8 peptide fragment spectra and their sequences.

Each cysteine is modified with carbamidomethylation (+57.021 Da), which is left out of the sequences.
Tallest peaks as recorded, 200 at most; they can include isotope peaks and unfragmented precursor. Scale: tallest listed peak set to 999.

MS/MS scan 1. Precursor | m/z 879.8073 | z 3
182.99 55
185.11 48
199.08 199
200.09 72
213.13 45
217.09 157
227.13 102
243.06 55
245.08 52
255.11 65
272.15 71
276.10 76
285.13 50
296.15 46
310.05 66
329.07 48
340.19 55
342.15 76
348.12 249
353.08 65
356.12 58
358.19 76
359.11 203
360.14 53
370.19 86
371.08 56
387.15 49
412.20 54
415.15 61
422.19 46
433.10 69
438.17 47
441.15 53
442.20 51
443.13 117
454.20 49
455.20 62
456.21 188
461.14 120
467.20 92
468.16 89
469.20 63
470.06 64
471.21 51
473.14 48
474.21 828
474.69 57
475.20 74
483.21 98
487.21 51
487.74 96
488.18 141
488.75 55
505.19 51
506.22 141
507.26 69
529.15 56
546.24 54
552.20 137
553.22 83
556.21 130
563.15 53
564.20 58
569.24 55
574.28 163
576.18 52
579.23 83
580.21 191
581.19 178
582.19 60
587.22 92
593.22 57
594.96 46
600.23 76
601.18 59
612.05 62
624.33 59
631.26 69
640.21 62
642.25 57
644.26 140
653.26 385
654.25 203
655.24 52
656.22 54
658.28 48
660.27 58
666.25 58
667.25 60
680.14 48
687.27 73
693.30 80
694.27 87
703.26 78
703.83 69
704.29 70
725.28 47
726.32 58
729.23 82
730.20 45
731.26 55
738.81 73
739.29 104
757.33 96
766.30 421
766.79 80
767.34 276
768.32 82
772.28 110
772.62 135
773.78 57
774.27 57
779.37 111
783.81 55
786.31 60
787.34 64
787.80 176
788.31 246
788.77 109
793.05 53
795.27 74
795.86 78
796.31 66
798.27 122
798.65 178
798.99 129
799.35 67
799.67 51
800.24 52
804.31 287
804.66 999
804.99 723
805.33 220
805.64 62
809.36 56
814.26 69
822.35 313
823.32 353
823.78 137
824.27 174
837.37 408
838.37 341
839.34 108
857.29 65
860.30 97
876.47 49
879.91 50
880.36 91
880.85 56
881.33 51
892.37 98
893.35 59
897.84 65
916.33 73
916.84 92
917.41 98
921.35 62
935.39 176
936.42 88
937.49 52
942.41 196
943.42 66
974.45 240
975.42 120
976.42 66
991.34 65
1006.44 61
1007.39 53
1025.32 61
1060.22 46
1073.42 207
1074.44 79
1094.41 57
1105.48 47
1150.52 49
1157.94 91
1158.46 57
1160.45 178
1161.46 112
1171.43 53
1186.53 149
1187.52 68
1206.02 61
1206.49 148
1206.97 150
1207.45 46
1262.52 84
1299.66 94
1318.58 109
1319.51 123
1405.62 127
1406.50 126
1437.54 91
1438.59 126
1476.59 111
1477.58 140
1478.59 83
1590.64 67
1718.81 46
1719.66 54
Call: LLPPTGNILEIASGTGEHAIFFSPR (confidence 99%)
Modifications: none
Molecular formula: C121H189N31O35
Bonds covered: 18 of 24
Source protein: SAM-dependent methyltransferase (Tery_4757, Q10VL3)
Protein's organism: Trichodesmium erythraeum
Fragment ions:
272.15: y2
359.11: y3
506.22: y4
653.26: y5
766.30: y6
837.37: y7
974.45: y8
487.74: y8(2+)
552.20: y9(2+)
1160.45: y10
1318.58: y12
1405.62: y13
703.26: y13(2+)
1476.59: y14
738.81: y14(2+)
1718.81: y16
860.30: y16(2+)
772.28: y22(3+)
1206.02: y23(2+)
804.66: y23(3+)
1262.52: y24(2+)
227.13: b2
579.23: b6
693.30: b7
255.11: y2-NH3
694.27: y13-H2O(2+)
788.31: b8-H2O
823.32: b17-H2O(2+)
199.08: a2
296.15: a3
360.14: y3 13C
654.25: y5 13C
975.42: y8 13C
1161.46: y10 13C
1406.50: y13 13C
1719.66: y16 13C

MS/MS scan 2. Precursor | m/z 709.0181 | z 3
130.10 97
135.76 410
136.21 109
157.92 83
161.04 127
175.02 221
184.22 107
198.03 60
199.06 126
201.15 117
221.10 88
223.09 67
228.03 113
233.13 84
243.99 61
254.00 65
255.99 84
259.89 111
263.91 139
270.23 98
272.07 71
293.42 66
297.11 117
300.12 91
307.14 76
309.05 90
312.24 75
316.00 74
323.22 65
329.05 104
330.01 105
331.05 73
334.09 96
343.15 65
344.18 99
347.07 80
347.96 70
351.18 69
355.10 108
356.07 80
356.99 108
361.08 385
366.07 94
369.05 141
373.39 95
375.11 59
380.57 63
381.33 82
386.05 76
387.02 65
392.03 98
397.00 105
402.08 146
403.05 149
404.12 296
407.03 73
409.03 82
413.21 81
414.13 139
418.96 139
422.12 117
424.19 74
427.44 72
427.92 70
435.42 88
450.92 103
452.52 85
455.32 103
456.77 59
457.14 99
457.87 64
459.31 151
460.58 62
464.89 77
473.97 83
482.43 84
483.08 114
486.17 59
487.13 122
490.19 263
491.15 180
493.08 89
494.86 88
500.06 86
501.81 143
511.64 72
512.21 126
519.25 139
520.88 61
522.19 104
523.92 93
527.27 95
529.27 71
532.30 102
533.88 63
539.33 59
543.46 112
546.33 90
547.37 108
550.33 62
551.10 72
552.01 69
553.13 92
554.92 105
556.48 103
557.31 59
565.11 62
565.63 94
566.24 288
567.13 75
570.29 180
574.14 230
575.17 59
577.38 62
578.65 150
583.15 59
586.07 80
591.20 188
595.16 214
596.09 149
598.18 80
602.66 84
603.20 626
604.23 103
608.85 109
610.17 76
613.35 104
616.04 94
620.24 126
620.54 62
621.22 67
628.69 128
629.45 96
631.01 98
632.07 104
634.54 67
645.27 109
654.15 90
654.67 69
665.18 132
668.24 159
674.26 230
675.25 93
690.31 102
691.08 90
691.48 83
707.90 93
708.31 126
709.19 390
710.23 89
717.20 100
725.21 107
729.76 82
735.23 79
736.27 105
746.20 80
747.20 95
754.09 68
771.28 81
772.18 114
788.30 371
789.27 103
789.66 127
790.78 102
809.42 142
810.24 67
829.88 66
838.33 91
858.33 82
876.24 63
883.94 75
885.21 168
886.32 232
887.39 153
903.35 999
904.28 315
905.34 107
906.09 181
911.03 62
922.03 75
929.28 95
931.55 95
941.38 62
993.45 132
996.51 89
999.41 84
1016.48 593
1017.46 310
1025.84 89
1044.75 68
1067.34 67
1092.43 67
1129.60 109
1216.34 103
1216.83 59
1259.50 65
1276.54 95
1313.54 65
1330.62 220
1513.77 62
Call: GMYGWTVNSLIDNALESVR (confidence 99%)
Modifications: none
Molecular formula: C93H145N25O30S
Bonds covered: 13 of 18
Source protein: Peptidase S8 and S53, subtilisin, kexin, sedolisin (Tery_2365, Q112I9)
Protein's organism: Trichodesmium erythraeum
Fragment ions:
175.02: y1
361.08: y3
490.19: y4
603.20: y5
674.26: y6
788.30: y7
903.35: y8
1016.48: y9
1129.60: y10
608.85: y11(2+)
1330.62: y12
409.03: b4
595.16: b5
343.15: y3-H2O
771.28: y7-NH3
886.32: y8-NH3
1313.54: y12-NH3
1092.43: b10-NH3
668.24: a6
604.23: y5 13C
675.25: y6 13C
789.27: y7 13C
904.28: y8 13C
1017.46: y9 13C

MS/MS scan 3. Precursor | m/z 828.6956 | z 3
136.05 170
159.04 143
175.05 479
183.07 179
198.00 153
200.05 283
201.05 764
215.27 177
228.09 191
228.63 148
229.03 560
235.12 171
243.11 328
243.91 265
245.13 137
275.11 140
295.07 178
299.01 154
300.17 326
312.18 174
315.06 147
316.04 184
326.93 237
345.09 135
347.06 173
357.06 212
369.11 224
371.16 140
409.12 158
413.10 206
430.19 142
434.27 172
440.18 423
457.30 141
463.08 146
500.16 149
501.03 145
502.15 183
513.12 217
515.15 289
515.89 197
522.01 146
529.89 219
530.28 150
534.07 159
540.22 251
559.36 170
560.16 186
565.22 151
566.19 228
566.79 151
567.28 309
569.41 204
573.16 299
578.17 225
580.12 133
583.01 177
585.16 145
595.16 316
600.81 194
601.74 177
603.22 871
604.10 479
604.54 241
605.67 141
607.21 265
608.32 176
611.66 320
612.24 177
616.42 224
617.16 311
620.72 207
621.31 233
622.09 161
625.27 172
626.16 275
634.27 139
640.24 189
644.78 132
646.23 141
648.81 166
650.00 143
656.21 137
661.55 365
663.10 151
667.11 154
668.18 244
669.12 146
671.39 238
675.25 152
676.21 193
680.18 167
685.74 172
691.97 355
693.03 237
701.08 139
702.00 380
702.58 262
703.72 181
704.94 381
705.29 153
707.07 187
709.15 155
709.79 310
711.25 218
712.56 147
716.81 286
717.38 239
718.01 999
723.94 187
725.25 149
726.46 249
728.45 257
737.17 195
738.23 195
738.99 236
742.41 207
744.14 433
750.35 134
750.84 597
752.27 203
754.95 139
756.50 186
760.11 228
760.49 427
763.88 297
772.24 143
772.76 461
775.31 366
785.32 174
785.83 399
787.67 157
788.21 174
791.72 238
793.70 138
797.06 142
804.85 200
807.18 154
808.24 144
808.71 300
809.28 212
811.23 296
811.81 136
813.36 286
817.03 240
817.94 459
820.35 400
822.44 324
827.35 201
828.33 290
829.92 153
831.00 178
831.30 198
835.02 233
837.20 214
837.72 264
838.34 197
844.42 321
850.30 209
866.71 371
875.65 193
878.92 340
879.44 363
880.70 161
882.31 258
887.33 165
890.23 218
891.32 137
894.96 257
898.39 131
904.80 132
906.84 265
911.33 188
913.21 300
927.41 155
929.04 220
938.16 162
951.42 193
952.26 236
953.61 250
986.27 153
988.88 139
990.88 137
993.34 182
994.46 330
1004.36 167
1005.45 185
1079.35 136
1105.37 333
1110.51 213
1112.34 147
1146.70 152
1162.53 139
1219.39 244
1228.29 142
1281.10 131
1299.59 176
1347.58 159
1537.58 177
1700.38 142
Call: DLAENIEYSDDNTCQLYAGHR (confidence 99%)
Modifications: only the fixed ones
Molecular formula: C103H154N30O40S
Bonds covered: 13 of 20
Source protein: Uncharacterized protein (Tery_3997, Q10XK4)
Protein's organism: Trichodesmium erythraeum
Fragment ions:
175.05: y1
312.18: y2
369.11: y3
440.18: y4
603.22: y5
844.42: y7
1004.36: y8
1105.37: y9
725.25: y12(2+)
850.30: y14(2+)
229.03: b2
300.17: b3
656.21: b6
785.32: b7
295.07: y2-NH3
201.05: a2
136.05: imm(Y)

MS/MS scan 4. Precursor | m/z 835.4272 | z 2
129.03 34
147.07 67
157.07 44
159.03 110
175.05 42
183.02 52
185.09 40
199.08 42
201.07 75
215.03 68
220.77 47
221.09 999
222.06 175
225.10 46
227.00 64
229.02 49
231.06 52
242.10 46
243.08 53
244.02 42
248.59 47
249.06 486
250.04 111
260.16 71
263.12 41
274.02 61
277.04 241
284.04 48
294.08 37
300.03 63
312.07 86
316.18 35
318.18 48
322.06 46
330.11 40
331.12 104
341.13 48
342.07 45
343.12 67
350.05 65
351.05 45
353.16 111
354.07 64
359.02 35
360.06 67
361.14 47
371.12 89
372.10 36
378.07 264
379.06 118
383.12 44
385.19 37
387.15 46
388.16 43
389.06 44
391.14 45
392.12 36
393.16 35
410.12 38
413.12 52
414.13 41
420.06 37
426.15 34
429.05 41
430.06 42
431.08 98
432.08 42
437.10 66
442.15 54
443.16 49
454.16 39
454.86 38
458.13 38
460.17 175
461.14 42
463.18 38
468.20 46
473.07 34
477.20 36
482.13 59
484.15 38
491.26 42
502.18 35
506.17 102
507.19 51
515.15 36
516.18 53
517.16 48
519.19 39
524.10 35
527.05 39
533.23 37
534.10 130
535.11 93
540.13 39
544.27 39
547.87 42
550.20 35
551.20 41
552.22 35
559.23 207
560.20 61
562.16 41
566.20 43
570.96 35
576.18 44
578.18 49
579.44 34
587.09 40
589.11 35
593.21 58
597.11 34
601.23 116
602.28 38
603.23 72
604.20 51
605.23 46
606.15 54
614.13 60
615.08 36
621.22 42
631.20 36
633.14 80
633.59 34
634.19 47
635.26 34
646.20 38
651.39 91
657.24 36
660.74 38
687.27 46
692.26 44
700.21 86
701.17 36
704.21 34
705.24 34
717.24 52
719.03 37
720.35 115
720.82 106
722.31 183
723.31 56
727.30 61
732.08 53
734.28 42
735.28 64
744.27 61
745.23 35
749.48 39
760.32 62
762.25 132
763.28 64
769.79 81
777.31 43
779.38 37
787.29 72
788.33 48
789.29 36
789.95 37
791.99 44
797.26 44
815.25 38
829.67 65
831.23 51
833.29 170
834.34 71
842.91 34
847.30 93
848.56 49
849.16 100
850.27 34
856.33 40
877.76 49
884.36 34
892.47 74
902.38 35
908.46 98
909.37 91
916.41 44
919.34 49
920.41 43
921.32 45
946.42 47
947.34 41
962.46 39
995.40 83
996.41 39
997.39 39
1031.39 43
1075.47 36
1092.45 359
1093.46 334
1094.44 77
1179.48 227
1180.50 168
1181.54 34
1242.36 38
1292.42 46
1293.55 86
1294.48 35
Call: RYEEAIAVYDEAIK (confidence 90%)
Modifications: none
Molecular formula: C75H116N18O25
Bonds covered: 7 of 13
Source protein: Tetratricopeptide TPR_2 (Tery_2395, Q112G1)
Protein's organism: Trichodesmium erythraeum
Fragment ions:
147.07: y1
260.16: y2
331.12: y3
460.17: y4
908.46: y8
1092.45: y10
578.18: b4
762.25: b6
833.29: b7
431.08: b3-H2O
631.20: b5-H2O
744.27: b6-H2O
815.25: b7-H2O
550.20: a4
621.22: a5
734.28: a6
461.14: y4 13C
763.28: b6 13C
834.34: b7 13C

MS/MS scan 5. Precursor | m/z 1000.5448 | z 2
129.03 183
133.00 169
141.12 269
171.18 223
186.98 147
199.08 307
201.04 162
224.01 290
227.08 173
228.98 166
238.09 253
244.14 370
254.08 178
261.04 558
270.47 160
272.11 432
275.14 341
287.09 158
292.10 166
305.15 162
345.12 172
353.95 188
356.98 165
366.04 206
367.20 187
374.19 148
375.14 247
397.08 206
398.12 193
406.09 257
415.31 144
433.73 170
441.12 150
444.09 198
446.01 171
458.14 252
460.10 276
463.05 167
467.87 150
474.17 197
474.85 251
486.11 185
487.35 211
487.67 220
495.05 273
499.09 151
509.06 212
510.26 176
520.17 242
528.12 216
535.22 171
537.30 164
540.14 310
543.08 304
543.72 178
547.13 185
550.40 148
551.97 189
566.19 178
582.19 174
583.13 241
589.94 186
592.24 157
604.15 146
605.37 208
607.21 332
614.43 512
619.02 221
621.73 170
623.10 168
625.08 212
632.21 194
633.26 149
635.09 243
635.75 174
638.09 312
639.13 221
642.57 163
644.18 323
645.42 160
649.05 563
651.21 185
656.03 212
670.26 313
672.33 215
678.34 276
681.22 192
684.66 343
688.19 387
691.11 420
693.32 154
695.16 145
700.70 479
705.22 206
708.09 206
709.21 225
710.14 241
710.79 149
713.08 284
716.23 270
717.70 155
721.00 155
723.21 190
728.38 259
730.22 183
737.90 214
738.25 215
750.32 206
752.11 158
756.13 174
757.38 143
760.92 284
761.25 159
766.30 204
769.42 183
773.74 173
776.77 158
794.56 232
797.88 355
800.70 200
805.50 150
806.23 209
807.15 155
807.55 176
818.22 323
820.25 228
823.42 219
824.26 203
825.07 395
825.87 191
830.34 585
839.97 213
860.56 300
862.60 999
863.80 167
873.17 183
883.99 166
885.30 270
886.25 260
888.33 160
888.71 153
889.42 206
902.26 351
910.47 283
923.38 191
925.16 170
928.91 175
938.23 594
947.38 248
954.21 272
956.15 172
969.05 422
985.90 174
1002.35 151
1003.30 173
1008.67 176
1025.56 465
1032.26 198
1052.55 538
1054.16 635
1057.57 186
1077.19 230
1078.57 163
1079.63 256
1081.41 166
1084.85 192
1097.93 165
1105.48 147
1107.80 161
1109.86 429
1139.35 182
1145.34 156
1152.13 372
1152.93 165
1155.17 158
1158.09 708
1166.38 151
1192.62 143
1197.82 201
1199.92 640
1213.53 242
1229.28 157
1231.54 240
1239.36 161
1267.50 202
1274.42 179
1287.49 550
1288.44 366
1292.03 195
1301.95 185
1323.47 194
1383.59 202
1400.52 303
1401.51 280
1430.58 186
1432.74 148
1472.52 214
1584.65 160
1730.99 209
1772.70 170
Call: SQAAHSQIVYSDIILLNK (confidence 90%)
Modifications: none
Molecular formula: C89H146N24O28
Bonds covered: 10 of 17
Source protein: Cobalamin synthesis protein, P47K (Tery_0441, Q119C4)
Protein's organism: Trichodesmium erythraeum
Fragment ions:
261.04: y2
374.19: y3
487.35: y4
1078.57: y9
540.14: y9(2+)
287.09: b3
495.05: b5
582.19: b6
823.42: b8
1287.49: b12
1400.52: b13
199.08: b2-NH3
693.32: b7-NH3
710.14: b7 or y12(2+)
1288.44: b12 13C
1401.51: b13 13C

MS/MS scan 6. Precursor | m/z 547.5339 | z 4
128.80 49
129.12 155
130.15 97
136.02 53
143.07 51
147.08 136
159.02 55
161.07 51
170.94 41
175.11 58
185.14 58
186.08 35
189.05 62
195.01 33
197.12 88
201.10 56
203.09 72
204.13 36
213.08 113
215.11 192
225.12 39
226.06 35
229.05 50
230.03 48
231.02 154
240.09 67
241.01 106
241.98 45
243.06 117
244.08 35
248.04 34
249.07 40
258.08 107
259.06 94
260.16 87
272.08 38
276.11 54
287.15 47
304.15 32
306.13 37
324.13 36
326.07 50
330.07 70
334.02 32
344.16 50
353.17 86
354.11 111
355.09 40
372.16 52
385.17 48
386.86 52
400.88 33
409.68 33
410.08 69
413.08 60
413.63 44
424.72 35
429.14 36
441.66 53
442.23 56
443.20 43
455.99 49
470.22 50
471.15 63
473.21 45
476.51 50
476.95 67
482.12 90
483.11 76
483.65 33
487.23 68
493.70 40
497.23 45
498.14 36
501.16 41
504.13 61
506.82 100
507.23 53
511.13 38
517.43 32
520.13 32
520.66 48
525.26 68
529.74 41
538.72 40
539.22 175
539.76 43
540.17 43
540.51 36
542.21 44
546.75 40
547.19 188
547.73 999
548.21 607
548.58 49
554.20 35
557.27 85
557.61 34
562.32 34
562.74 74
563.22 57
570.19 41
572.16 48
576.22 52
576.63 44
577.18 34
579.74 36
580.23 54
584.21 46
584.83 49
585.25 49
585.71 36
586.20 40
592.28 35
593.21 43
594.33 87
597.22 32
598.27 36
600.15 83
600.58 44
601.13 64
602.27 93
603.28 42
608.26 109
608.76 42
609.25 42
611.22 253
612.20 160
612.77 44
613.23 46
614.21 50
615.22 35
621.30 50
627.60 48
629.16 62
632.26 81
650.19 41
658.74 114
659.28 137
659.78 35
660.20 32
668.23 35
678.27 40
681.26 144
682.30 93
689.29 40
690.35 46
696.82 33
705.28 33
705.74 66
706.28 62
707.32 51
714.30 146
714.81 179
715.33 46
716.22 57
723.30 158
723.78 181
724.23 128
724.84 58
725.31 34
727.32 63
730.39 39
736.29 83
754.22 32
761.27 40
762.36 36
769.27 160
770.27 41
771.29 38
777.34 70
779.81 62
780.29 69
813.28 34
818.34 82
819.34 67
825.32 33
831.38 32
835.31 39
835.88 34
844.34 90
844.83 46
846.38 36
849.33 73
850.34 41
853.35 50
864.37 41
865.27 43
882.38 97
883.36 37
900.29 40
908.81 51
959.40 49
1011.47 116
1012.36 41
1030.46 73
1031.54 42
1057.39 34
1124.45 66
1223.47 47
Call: QEIEEIETGKADKNDNLLK (confidence 99%)
Modifications: none
Molecular formula: C92H155N25O36
Bonds covered: 10 of 18
Source protein: Glycine dehydrogenase (decarboxylating) (gcvP, Q10UY1)
Protein's organism: Trichodesmium erythraeum
Fragment ions:
147.08: y1
487.23: y4
602.27: y5
959.40: y8
608.26: y11(2+)
659.28: y12(2+)
723.78: y13(2+)
258.08: b2
629.16: b5
736.29: b13(2+)
129.12: y1-H2O
681.26: b18(3+) or y18-H2O(3+)
714.30: a6 or y13-H2O(2+)
844.34: y7 or y15(2+)
603.28: y5 13C

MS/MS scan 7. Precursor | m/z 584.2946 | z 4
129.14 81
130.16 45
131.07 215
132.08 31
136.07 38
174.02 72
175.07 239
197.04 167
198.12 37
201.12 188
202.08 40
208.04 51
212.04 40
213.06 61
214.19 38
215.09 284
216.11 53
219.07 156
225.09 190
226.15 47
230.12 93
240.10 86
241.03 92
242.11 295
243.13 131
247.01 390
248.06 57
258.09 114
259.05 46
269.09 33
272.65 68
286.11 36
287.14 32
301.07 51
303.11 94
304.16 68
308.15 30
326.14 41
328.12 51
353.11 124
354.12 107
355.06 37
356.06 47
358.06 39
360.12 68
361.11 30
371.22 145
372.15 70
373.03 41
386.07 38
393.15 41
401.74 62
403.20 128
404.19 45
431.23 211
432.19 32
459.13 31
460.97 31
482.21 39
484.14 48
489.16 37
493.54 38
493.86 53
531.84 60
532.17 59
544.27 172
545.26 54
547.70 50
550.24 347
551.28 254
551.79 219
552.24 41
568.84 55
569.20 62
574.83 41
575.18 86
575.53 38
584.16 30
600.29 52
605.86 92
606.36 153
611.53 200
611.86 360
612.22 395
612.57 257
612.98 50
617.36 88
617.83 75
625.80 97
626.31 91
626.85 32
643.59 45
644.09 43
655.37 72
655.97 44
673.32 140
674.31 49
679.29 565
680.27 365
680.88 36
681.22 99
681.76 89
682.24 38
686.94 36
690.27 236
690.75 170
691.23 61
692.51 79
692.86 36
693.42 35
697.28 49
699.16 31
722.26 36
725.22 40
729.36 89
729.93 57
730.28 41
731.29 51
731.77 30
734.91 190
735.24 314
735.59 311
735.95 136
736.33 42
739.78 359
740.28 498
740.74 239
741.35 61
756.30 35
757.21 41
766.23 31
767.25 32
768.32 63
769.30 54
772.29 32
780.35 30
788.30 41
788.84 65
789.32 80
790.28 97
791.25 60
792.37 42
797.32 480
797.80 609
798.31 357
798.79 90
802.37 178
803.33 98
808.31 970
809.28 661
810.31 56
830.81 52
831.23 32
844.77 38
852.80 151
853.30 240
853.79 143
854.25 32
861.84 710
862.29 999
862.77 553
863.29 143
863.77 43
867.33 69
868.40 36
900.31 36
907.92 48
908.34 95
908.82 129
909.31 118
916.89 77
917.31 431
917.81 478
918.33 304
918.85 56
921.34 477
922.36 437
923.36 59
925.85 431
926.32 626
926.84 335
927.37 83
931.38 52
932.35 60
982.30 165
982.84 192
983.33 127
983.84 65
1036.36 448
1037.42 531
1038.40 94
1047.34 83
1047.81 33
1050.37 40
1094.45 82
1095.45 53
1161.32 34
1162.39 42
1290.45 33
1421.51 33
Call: IQELQEDVERYEEELKQR (confidence 99%)
Modifications: none
Molecular formula: C99H160N28O37
Bonds covered: 15 of 17
Source protein: Lipopolysaccharide assembly protein A domain-containing protein (Tery_1146, Q116R6)
Protein's organism: Trichodesmium erythraeum
Fragment ions:
175.07: y1
303.11: y2
431.23: y3
544.27: y4
673.32: y5
802.37: y6
1094.45: y8
625.80: y9(2+)
690.27: y10(2+)
740.28: y11(2+)
797.80: y12(2+)
862.29: y13(2+)
575.18: y13(3+)
926.32: y14(2+)
982.84: y15(2+)
1047.34: y16(2+)
242.11: b2
371.22: b3
612.22: b5
225.09: b2-NH3
353.11: b3-H2O
136.07: imm(Y)
432.19: y3 13C
545.26: y4 13C
674.31: y5 13C
803.33: y6 13C
1095.45: y8 13C

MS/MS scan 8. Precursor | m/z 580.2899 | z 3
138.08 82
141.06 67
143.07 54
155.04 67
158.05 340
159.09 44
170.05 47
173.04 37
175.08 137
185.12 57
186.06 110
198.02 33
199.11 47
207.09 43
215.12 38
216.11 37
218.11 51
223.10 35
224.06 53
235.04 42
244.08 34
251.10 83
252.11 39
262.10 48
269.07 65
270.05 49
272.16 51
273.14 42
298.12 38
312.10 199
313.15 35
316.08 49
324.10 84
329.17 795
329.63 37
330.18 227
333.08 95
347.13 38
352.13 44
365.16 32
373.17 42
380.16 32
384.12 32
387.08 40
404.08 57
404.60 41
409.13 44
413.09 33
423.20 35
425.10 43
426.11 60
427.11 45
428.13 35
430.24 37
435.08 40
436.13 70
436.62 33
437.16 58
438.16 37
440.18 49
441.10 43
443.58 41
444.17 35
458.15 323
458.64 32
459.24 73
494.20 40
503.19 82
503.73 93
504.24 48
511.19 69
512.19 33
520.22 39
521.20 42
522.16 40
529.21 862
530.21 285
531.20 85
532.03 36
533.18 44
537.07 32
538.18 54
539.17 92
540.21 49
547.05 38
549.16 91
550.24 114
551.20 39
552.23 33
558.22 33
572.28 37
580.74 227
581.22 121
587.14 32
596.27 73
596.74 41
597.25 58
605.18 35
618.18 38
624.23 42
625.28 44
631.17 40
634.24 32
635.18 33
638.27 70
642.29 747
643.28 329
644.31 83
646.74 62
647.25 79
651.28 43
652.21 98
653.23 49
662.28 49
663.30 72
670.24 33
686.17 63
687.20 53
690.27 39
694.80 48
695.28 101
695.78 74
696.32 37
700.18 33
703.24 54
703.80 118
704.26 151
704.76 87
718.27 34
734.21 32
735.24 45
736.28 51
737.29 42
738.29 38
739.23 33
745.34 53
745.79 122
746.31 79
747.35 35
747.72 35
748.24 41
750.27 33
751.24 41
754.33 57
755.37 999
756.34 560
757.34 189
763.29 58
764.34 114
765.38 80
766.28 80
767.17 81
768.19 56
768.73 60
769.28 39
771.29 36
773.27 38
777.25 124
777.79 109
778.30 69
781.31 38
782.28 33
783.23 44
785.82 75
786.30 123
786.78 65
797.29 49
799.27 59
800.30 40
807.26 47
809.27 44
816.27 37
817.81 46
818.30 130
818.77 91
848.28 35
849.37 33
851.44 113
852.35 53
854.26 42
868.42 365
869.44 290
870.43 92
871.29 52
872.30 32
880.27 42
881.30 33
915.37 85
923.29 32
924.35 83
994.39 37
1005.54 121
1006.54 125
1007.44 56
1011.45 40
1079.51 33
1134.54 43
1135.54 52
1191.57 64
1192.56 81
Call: NAM(+15.99)NTGEHLLIAEPGR (confidence 99%)
Modifications: oxidation on M3
Molecular formula: C72H119N23O25S
Bonds covered: 12 of 15
Source protein: Aldose 1-epimerase (Tery_3963, Q10XN6)
Protein's organism: Trichodesmium erythraeum
Fragment ions:
175.08: y1
329.17: y3
458.15: y4
529.21: y5
642.29: y6
755.37: y7
868.42: y8
1005.54: y9
503.73: y9(2+)
1134.54: y10
1191.57: y11
704.26: y13(2+)
777.25: y14(2+)
186.06: b2
333.08: b3
605.18: b6
734.21: b7
549.16: b10(2+)
312.10: y3-NH3
851.44: y8-NH3
1192.56: b11-H2O
158.05: a2
745.79: b14-NH3(2+) or b14-H2O(2+)
530.21: y5 13C
643.28: y6 13C
756.34: y7 13C
852.35: y8-NH3 13C

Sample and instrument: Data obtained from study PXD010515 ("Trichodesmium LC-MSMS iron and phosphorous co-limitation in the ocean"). The sample was prepared from Trichodesmium erythraeum IMS101. Sample details: strain: IMS101. For digestion, trypsin was used. Tandem mass spectra were obtained on Orbitrap Fusion. The fragment scans are low resolution (about ±0.5 m/z).